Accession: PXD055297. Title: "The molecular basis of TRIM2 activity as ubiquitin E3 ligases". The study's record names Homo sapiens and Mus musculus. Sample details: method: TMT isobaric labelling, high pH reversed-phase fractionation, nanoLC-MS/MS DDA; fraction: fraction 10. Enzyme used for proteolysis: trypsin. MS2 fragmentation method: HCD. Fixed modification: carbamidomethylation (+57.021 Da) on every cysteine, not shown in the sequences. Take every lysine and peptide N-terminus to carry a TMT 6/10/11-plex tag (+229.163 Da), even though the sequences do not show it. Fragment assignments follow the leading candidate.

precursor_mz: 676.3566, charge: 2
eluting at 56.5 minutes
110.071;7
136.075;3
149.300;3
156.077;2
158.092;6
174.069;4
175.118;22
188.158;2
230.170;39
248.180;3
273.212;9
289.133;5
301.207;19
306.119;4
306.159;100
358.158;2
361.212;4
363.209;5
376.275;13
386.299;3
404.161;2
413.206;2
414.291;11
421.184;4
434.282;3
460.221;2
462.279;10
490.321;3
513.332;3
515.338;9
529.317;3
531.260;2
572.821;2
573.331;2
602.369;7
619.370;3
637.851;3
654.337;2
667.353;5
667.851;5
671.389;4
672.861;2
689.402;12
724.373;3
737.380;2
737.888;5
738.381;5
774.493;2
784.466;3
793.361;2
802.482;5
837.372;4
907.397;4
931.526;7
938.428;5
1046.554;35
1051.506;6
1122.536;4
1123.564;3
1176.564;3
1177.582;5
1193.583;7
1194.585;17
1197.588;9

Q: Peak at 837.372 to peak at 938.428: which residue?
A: The gap amounts to 101.056; the matching residue is threonine (T) at residue mass 101.048.

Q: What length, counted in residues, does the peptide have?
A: 10 residues.

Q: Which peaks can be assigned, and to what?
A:
158.092	y1-17
175.118	y1
230.170	cleaved tag
273.212	a1
289.133	y2-17
301.207	b1
306.159	y2
358.158	int. LED
386.299	a2
404.161	y3-17
414.291	b2
421.184	y3
515.338	b3
602.369	b4
667.353	precursor-18^2
667.851	precursor-18^2 M+1
671.389	b5-18
689.402	b5
774.493	a6
784.466	b6-18
802.482	b6
837.372	y7
931.526	b7
938.428	y8
1046.554	b8
1051.506	y9
1177.582	b9

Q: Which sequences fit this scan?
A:
- ALTSSLEDMR	almost certain, 99%